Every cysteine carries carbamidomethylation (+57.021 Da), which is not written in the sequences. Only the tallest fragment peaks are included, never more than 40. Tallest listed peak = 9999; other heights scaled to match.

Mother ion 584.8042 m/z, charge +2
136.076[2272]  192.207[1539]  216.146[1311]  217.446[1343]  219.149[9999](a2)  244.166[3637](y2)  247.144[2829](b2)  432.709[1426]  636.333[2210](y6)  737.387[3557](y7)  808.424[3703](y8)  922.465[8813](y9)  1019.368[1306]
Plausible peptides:
1. VFNATFSSAPK, near certain, 99%
PTMs: none | Calculated mass: 1167.5924 Da | Intensity explained: 79% | Bond coverage: 5 of 10 | Neutral mass: 1167.594 Da | Stretches of unproven order: V1-F2, F6-A9, P10-K11

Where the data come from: Organisms in this study: Ramazzottius varieornatus and Hypsibius exemplaris. Conditions of this sample: material: storage cells; treatment: starved 48 h. Proteins were cut into peptides with trypsin. Which instrument and fragmentation? Orbitrap Exploris 480 and HCD.